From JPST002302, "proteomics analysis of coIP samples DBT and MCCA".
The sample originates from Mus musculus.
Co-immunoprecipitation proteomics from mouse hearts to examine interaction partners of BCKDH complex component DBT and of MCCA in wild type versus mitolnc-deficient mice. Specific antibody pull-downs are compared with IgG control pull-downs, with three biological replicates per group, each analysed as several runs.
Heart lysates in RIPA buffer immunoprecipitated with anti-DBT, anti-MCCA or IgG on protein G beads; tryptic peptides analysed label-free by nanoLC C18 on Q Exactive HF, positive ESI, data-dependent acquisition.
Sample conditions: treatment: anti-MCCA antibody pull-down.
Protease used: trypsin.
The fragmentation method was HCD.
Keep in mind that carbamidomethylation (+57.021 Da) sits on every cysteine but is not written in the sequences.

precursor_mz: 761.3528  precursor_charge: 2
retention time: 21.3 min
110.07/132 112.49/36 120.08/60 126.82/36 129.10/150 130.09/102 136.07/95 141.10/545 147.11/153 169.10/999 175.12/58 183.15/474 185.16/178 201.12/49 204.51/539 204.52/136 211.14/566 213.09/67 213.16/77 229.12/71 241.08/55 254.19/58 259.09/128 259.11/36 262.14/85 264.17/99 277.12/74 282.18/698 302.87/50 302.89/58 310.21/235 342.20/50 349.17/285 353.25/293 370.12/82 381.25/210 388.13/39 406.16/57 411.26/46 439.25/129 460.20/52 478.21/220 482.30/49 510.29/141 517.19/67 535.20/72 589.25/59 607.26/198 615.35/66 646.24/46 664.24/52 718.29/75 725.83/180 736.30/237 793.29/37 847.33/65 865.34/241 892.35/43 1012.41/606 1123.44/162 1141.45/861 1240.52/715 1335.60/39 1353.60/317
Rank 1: APLVEFEEEESDK
How sure: very strong
Modifications: none
Matched intensity: 87%
From protein: Methylcrotonoyl-CoA carboxylase subunit alpha, mitochondrial (Mccc1, Q99MR8)
Organism: Mus musculus
Neutral mass: 1520.691 Da
Peptide ends: one end was not made by the enzyme
Order taken from the database: none
Labelled peaks:
120.08  imm. F
129.10  y1-H2O
130.09  y1-NH3
141.10  a2
147.11  y1
169.10  b2
183.15  internal PL-CO
185.16  internal LV-CO
201.12  internal VE-CO
211.14  internal PL
213.16  internal LV
229.12  internal VE
241.08  internal EE-H2O
254.19  a3
259.09  internal EE
259.11  internal EF-H2O
262.14  y2
264.17  b3-H2O
277.12  internal EF
282.18  b3
310.21  internal PLV
342.20  internal LVE
349.17  y3
353.25  a4
370.12  internal EEE-H2O
381.25  b4
388.13  internal EEE
406.16  internal EFE
439.25  internal PLVE
460.20  y4-H2O
478.21  y4
482.30  a5
510.29  b5
535.20  internal EFEE
589.25  y5-H2O
607.26  y5
718.29  y6-H2O
725.83  y12^2
736.30  y6
847.33  y7-H2O
865.34  y7
1012.41  y8
1123.44  y9-H2O
1141.45  y9
1240.52  y10
1335.60  y11-H2O
1353.60  y11